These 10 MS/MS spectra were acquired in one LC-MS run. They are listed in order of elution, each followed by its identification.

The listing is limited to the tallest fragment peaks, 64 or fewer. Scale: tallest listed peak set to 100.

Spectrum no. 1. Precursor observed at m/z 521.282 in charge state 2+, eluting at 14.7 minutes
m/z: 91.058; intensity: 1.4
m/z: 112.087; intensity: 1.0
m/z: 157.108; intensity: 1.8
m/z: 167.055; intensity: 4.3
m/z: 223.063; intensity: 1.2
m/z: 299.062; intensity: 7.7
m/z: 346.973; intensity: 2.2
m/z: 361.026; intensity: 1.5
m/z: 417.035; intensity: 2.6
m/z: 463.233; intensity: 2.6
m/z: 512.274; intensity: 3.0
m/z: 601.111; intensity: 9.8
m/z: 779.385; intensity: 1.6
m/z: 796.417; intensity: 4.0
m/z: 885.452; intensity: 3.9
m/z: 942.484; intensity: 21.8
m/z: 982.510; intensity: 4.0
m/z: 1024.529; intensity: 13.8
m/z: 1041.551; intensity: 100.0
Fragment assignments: 112.087 [Imm-R-NH3], 512.274 [p-H2O(2+)], 779.385 [b7-NH3], 796.417 [b7], 885.452 [y8], 1041.551 [p]
Candidate sequences:
1) RPQGNSRQV, probability 90%
Calculated mass: 1040.5475 Da
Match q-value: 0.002

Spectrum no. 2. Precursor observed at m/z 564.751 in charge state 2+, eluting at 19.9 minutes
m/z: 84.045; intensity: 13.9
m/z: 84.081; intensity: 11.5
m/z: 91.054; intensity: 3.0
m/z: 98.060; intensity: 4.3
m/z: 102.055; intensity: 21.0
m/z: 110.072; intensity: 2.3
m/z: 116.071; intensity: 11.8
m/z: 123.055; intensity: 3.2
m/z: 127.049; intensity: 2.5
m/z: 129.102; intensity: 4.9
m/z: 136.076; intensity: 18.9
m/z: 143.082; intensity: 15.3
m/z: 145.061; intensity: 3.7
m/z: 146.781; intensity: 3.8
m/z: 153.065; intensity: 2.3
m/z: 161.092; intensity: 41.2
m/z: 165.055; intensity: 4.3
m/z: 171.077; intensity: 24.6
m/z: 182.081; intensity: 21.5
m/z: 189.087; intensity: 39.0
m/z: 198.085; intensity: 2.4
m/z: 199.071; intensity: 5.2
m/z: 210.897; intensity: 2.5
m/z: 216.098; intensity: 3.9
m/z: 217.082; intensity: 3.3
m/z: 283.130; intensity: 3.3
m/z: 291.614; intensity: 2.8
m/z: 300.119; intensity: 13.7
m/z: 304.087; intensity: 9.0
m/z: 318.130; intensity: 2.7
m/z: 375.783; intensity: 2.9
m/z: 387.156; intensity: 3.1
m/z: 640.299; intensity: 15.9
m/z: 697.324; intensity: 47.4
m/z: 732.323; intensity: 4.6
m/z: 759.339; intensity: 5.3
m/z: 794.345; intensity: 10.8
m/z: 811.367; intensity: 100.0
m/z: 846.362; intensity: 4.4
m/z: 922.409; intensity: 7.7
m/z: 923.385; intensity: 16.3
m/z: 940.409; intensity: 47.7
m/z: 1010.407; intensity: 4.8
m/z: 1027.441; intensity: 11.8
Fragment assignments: 84.045 [Imm-E-H2O], 102.055 [Imm-E], 127.049 [int(GS-H2O)], 136.076 [Imm-Y], 145.061 [int(GS)], 161.092 [a2], 171.077 [b2-H2O], 182.081 [y1], 189.087 [b2], 198.085 [int(NT-H2O)], 199.071 [int(SE-H2O)], 216.098 [int(NT)], 217.082 [int(SE)], 283.130 [y2], 300.119 [b3-H2O], 318.130 [b3], 640.299 [y5], 697.324 [y6], 732.323 [b7], 794.345 [y7-NH3], 811.367 [y7], 846.362 [b8], 922.409 [y8-H2O], 923.385 [y8-NH3], 940.409 [y8], 1010.407 [y9-NH3], 1027.441 [y9]
Candidate sequences:
1) TSENGSRNTY, probability 99%
Calculated mass: 1127.4843 Da
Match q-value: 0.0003

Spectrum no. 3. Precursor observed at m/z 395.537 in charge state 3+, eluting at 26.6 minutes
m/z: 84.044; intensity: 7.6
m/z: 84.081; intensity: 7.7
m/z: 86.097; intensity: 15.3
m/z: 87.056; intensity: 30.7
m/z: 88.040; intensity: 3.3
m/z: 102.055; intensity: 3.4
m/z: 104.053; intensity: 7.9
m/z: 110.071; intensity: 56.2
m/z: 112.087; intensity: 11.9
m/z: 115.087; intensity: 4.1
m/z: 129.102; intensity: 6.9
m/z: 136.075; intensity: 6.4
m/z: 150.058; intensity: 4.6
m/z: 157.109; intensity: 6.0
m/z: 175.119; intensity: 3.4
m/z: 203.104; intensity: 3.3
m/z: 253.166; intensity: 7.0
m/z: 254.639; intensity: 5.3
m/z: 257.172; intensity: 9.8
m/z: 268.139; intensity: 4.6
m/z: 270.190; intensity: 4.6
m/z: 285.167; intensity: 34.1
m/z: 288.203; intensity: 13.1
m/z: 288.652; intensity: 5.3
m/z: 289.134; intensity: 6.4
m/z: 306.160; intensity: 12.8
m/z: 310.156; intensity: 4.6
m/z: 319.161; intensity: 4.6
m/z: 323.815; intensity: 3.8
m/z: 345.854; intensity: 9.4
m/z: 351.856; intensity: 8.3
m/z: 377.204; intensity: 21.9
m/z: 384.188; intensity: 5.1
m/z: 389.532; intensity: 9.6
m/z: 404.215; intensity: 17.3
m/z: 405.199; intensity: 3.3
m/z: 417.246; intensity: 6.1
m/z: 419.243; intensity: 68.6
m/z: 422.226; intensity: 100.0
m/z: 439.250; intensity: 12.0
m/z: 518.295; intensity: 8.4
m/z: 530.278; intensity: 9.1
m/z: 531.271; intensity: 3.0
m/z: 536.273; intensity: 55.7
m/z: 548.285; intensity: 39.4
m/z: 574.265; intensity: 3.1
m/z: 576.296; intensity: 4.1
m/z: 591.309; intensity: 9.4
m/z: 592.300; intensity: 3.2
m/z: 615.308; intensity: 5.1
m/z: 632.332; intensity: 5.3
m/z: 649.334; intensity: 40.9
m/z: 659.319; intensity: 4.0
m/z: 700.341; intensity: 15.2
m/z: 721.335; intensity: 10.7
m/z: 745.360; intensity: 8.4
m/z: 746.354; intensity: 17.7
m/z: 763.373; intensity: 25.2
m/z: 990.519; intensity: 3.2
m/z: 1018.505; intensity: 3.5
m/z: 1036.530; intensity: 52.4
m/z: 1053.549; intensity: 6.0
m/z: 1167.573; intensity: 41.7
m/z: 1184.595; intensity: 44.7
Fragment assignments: 84.044 [Imm-E-H2O], 86.097 [Imm-L/I], 87.056 [Imm-N], 102.055 [Imm-E], 104.053 [Imm-M], 110.071 [Imm-H], 112.087 [Imm-R-NH3], 150.058 [y1], 203.104 [b3-NH3(2+)], 257.172 [a2], 268.139 [b2-NH3], 270.190 [int(IR)], 285.167 [b2], 289.134 [y2-NH3], 306.160 [y2], 310.156 [b5-H2O(2+)], 319.161 [b5(2+)], 389.532 [p-H2O(3+)], 404.215 [b3-H2O], 405.199 [b3-NH3], 419.243 [y3], 422.226 [b3], 530.278 [y4-H2O], 536.273 [b4], 548.285 [y4], 649.334 [y5], 745.360 [y6-H2O], 746.354 [y6-NH3], 763.373 [y6], 1184.595 [p]
Candidate sequences:
1) RQHNTEIRM, probability 99%
Calculated mass: 1183.5880 Da
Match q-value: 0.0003

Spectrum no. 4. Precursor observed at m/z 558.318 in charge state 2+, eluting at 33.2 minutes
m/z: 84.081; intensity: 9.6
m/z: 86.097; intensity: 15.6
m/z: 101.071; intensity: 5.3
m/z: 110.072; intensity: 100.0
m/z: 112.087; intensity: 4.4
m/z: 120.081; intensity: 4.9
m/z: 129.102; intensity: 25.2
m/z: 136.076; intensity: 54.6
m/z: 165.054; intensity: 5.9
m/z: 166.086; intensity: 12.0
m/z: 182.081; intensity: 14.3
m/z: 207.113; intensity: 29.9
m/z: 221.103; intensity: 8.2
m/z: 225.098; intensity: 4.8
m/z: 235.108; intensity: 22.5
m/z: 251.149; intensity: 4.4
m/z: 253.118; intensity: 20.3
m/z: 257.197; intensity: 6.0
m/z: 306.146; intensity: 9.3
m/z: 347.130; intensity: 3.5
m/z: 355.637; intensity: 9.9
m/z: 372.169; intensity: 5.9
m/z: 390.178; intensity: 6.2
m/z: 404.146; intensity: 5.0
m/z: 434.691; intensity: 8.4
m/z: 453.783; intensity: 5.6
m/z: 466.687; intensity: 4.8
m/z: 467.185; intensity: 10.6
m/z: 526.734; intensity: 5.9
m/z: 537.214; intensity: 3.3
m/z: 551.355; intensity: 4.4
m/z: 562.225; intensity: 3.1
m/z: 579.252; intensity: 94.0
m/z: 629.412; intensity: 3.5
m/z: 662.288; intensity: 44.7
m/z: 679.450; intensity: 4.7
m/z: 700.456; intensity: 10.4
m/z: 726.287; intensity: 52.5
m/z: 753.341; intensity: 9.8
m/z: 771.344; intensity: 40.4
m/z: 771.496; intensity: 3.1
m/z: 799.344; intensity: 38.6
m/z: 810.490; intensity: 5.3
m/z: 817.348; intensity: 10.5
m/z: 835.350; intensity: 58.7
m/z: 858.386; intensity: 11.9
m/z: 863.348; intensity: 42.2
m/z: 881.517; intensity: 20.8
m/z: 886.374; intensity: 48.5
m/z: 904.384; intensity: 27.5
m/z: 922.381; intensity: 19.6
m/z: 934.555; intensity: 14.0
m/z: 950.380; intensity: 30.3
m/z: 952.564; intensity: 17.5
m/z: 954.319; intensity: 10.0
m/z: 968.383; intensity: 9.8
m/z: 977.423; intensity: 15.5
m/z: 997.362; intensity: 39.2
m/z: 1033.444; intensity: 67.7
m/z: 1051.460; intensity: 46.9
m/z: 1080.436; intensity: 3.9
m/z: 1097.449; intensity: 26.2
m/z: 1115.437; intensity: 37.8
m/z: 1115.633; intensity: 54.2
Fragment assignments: 84.081 [Imm-K-NH3], 86.097 [Imm-L/I], 136.076 [Imm-Y], 182.081 [y1], 207.113 [a2], 235.108 [b2], 306.146 [b3], 551.355 [y4], 679.450 [y5], 810.490 [y6], 934.555 [b8], 952.564 [y8], 1115.633 [p]
Candidate sequences:
1) YAAMKKKIY, probability 99%
Calculated mass: 1114.6209 Da
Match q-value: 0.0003
Likely co-fragmented peptide: RSYGDM[+15.9949]HSF, 2+, precursor 558.23. Ions: 166.086 [y1], 253.118 [y2], 390.178 [y3], 537.214 [y4], 579.252 [b5], 726.287 [b6], 863.348 [b7], 950.380 [b8]

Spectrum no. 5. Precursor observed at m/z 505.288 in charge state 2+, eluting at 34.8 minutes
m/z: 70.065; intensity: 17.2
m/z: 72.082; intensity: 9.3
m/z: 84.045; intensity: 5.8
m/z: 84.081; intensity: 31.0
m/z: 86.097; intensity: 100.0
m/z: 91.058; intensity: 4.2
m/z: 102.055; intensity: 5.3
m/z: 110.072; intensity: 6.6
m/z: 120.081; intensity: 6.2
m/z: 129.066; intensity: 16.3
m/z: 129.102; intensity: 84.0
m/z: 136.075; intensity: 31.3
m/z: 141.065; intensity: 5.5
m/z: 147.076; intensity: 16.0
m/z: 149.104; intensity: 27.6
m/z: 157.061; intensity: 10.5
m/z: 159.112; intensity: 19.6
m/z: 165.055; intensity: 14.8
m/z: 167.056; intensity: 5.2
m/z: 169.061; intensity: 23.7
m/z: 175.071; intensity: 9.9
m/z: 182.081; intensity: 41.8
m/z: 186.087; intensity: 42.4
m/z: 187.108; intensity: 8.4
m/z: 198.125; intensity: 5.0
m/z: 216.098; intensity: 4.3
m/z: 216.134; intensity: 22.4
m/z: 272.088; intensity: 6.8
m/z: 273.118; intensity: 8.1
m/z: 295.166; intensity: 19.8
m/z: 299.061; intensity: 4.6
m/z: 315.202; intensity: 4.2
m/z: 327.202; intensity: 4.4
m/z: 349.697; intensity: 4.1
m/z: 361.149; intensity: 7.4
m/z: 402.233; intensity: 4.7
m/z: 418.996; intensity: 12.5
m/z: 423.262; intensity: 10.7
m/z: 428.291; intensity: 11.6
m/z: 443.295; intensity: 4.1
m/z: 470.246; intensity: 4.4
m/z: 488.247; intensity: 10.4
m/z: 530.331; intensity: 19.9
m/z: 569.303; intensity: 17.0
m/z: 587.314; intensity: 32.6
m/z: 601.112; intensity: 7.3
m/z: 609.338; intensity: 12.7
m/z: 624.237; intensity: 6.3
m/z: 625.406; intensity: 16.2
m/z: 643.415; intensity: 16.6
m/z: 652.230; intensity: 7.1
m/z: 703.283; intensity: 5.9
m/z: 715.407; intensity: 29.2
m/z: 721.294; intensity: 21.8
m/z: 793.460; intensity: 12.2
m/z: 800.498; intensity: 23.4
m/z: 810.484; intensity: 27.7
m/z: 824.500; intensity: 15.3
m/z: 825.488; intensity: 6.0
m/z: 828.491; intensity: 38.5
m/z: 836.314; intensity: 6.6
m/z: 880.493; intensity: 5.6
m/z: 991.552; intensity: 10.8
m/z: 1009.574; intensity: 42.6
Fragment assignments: 72.082 [Imm-V], 84.045 [Imm-Q-NH3], 84.081 [Imm-K-NH3], 86.097 [Imm-L/I], 136.075 [Imm-Y], 159.112 [int(SV-CO)], 169.061 [b2-NH3], 182.081 [y1], 186.087 [b2], 187.108 [int(SV)], 198.125 [int(SK-H2O)], 216.098 [int(QS)], 216.134 [int(SK)], 273.118 [b3], 295.166 [y2], 315.202 [int(KSV)], 349.697 [b7-NH3(2+)], 402.233 [int(SKSV)], 423.262 [y3], 443.295 [int(KSVK)], 488.247 [b5], 569.303 [b6-H2O], 587.314 [b6], 715.407 [b7], 800.498 [a8], 810.484 [b8-H2O], 828.491 [b8]
Candidate sequences:
1) GQSKSVKIY, probability 99%
Calculated mass: 1008.5604 Da
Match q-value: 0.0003

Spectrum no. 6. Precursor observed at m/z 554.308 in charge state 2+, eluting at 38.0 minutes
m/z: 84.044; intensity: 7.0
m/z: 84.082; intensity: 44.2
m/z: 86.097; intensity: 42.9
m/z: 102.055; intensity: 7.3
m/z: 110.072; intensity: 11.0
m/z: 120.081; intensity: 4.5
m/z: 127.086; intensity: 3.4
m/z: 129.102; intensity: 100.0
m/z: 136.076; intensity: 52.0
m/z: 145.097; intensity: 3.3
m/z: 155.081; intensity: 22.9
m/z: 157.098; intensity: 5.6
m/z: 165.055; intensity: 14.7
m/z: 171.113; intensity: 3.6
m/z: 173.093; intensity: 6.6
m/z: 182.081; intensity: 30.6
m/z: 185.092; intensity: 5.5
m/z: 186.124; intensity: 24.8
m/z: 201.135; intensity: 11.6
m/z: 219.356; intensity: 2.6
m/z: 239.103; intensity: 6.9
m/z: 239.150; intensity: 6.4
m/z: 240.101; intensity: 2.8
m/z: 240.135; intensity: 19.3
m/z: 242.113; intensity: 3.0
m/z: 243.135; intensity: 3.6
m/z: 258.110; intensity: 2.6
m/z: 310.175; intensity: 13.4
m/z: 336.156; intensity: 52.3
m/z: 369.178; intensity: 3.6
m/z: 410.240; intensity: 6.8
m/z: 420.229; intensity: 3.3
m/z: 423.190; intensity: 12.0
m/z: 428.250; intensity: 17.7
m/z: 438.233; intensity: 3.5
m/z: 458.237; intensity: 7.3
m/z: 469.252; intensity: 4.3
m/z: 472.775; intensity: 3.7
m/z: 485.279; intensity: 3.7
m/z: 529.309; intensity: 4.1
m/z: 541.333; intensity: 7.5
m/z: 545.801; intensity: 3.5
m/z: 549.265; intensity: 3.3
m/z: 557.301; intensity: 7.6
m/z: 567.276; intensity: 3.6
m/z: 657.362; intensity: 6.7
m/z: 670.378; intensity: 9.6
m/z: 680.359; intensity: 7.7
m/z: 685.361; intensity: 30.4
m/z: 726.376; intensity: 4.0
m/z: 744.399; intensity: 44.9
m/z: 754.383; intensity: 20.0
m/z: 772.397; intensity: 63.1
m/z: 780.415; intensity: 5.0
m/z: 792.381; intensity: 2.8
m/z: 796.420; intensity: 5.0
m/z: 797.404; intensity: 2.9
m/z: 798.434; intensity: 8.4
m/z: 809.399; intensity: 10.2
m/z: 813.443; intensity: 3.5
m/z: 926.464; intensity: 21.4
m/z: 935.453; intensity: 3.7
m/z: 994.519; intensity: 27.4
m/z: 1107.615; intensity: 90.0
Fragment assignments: 84.044 [Imm-E-H2O], 84.082 [Imm-K-NH3], 86.097 [Imm-L/I], 102.055 [Imm-E], 136.076 [Imm-Y], 171.113 [b2], 182.081 [y1], 310.175 [y2], 410.240 [b4-H2O], 428.250 [b4], 438.233 [y3], 469.252 [y7(2+)], 541.333 [b5], 549.265 [y4-H2O], 567.276 [y4], 670.378 [b6], 680.359 [y5], 792.381 [y6-NH3], 798.434 [b7], 809.399 [y6], 994.519 [y8]
Candidate sequences:
1) LGKEIEQKY, probability 99%
Calculated mass: 1106.5972 Da
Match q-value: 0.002

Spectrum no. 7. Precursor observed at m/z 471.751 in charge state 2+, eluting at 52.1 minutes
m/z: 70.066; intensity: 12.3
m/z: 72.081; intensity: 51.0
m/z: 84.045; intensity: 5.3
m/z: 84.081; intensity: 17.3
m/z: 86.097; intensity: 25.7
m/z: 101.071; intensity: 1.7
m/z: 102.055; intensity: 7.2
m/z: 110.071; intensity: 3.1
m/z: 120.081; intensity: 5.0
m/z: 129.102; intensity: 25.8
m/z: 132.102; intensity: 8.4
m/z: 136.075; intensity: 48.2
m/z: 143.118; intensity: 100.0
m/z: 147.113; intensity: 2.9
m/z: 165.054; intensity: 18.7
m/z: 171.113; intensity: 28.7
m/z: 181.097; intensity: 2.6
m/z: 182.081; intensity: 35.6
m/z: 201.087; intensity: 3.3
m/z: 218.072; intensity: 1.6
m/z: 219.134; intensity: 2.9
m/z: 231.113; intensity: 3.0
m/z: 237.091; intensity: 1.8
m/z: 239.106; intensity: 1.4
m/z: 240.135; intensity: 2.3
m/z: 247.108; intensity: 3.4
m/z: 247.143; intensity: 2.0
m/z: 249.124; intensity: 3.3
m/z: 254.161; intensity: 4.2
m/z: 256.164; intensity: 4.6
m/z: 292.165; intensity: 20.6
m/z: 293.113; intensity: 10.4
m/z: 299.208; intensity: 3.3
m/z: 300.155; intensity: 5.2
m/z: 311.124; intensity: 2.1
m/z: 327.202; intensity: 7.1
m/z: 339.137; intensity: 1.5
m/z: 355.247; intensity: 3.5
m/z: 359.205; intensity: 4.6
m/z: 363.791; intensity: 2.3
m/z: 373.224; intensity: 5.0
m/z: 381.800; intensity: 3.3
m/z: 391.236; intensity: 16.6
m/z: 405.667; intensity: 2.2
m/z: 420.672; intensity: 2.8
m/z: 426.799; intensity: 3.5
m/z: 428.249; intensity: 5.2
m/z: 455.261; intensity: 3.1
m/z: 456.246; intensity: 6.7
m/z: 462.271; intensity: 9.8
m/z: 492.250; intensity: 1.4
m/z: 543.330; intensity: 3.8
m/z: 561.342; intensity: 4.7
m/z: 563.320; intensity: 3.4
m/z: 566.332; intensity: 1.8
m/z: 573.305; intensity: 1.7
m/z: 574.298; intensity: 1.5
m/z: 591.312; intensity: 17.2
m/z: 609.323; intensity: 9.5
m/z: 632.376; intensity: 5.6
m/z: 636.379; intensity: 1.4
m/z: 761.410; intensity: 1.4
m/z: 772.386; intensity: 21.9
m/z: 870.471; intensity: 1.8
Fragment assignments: 72.081 [Imm-V], 84.045 [Imm-E-H2O], 84.081 [Imm-K-NH3], 102.055 [Imm-E], 136.075 [Imm-Y], 143.118 [a2], 171.113 [b2], 182.081 [y1], 201.087 [int(AE)], 292.165 [int(YK)], 293.113 [y2-H2O], 299.208 [int(KVA)], 300.155 [int(VAE)], 311.124 [y2], 391.236 [int(VYK)], 428.249 [int(KVAE)], 462.271 [b4], 543.330 [b5-H2O], 561.342 [b5], 591.312 [y5-H2O], 609.323 [y5], 632.376 [b6], 772.386 [y6]
Candidate sequences:
1) AVYKVAEY, probability 99%
Calculated mass: 941.4858 Da
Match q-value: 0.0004

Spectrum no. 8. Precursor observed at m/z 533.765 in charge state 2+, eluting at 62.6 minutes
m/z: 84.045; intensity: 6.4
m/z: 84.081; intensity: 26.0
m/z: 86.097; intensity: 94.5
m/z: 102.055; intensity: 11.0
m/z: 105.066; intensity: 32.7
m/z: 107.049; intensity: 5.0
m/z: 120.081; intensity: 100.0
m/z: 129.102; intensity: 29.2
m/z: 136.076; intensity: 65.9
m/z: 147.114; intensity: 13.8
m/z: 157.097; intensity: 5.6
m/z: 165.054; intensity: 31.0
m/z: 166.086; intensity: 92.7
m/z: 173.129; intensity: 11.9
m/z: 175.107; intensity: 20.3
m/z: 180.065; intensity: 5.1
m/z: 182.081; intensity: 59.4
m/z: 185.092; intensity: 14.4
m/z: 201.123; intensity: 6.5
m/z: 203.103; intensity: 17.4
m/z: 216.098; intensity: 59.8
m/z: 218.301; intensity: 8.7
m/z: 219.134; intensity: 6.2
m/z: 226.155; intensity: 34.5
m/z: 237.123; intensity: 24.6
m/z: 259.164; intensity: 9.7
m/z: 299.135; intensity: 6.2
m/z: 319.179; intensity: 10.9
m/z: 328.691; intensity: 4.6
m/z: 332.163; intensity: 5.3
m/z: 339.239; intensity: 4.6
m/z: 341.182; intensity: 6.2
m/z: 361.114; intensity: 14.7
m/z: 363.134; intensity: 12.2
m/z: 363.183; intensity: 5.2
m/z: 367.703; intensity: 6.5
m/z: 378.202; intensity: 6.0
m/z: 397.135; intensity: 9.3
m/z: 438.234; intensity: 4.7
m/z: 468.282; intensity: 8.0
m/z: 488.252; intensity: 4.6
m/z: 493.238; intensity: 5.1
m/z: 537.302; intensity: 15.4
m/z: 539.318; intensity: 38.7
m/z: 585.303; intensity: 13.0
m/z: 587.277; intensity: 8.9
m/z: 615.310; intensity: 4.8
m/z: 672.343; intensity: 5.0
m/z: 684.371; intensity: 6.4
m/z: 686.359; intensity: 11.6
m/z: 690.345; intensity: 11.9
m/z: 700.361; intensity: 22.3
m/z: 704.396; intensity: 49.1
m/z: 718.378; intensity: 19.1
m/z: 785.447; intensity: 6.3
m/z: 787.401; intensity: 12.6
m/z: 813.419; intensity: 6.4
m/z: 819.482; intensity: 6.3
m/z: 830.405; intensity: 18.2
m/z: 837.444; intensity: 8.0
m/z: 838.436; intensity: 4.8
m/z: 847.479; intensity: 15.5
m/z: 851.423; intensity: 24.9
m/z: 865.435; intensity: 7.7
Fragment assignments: 84.045 [Imm-E-H2O], 84.081 [Imm-K-NH3], 86.097 [Imm-L/I], 102.055 [Imm-E], 120.081 [Imm-F], 166.086 [y1], 216.098 [b2], 237.123 [y2], 299.135 [b3-CH4SO], 339.239 [int(PKL)], 363.134 [b3], 468.282 [int(PKLE)], 539.318 [int(PKLEA)], 704.396 [y6], 830.405 [b7], 837.444 [b8-CH4SO], 851.423 [y7]
Candidate sequences:
1) SQM[+15.9949]PKLEAF, probability 95%
Calculated mass: 1065.5165 Da
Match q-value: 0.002

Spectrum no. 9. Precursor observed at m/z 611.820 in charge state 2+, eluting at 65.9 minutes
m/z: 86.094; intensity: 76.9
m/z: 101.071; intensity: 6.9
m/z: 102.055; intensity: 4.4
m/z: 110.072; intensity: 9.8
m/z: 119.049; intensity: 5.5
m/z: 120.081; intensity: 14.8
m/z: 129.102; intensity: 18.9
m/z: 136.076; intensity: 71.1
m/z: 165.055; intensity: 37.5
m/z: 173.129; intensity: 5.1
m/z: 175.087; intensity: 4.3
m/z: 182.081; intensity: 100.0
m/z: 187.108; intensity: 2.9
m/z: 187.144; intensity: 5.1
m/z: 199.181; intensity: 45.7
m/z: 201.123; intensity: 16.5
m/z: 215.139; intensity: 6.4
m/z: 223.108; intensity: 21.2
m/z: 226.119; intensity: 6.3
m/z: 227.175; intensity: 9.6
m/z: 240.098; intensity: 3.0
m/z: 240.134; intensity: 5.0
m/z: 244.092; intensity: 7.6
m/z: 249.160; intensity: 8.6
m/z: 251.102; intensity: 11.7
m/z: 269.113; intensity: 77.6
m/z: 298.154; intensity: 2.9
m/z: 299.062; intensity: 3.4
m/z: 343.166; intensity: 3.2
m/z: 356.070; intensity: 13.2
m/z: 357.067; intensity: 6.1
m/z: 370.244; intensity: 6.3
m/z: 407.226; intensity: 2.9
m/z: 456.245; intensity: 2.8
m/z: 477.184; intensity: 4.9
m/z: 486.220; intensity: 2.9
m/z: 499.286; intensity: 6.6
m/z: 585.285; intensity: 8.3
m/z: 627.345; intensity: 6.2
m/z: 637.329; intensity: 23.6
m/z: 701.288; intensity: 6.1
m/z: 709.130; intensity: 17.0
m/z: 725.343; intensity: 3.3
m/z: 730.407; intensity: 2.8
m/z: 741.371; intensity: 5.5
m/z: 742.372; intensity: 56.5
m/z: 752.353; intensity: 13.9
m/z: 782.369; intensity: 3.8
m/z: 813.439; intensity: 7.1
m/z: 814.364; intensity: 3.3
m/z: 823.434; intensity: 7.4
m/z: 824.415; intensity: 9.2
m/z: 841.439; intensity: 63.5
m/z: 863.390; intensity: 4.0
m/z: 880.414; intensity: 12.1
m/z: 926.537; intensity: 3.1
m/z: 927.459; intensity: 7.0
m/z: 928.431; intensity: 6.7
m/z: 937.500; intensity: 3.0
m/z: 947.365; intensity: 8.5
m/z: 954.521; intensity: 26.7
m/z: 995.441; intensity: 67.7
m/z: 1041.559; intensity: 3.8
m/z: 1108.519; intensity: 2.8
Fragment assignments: 86.094 [Imm-L/I], 101.071 [Imm-Q], 102.055 [Imm-E], 136.076 [Imm-Y], 173.129 [int(LS-CO)], 182.081 [y1], 201.123 [int(LS)], 240.134 [b2-NH3], 244.092 [int(QD)], 251.102 [y2-H2O], 269.113 [y2], 370.244 [b3], 456.245 [int(QDVL)], 486.220 [int(LEQD)], 499.286 [b4], 627.345 [b5], 725.343 [b6-NH3], 742.372 [b6], 823.434 [b7-H2O], 824.415 [b7-NH3], 841.439 [b7], 937.500 [b8-NH3], 954.521 [b8], 1041.559 [b9]
Candidate sequences:
1) KQLEQDVLSY, probability 99%
Calculated mass: 1221.6241 Da
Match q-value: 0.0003

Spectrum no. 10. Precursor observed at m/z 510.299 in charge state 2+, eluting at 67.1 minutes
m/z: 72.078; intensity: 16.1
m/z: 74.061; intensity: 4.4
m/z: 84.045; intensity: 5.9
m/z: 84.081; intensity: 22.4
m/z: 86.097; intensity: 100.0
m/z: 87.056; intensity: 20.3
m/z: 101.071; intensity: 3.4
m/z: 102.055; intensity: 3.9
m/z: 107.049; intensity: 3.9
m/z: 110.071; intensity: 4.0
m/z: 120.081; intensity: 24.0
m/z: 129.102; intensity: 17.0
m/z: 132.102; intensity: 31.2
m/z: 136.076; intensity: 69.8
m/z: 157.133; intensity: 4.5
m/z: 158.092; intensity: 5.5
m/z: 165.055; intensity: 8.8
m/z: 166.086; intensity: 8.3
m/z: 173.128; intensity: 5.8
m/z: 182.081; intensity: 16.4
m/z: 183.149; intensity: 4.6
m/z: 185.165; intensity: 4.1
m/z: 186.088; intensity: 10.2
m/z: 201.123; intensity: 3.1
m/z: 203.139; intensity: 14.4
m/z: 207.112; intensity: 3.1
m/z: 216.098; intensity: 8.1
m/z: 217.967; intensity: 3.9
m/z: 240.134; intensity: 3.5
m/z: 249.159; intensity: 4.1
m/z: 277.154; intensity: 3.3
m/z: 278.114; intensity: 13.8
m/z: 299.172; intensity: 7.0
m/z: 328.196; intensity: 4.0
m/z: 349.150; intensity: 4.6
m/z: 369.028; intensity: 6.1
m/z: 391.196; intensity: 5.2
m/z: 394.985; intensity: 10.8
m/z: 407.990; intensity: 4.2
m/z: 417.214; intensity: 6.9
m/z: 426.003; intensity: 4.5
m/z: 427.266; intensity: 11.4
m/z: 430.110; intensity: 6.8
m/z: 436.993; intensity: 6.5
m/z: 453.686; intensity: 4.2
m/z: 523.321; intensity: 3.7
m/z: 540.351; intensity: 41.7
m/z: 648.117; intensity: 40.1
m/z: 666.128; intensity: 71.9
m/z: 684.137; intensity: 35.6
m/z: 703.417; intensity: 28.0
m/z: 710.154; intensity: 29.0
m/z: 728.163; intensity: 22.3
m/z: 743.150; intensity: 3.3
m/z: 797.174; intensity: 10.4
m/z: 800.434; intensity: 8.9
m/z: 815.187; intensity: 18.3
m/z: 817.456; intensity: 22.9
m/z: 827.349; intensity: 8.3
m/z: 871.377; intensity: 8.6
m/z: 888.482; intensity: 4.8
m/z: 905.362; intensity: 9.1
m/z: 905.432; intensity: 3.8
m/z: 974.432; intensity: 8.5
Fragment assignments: 84.045 [Imm-Q-NH3], 84.081 [Imm-K-NH3], 86.097 [Imm-L/I], 87.056 [Imm-N], 101.071 [Imm-Q], 132.102 [y1], 136.076 [Imm-Y], 203.139 [y2], 240.134 [b2-NH3], 299.172 [y3-H2O], 328.196 [b3], 349.150 [int(YNA)], 391.196 [int(LYN)], 427.266 [b4], 523.321 [b5-NH3], 540.351 [b5], 703.417 [b6], 800.434 [b7-NH3], 817.456 [b7]
Candidate sequences:
1) KQAVLYNAL, probability 99%
Calculated mass: 1018.5811 Da
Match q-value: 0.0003

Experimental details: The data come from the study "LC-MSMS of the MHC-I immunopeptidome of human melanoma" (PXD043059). The sample under study is from Homo sapiens. Sample details: extract: MHC class I immunoprecipitated peptides. No enzymatic digestion preceded the measurement of these peptides. MS instrument: orbitrap.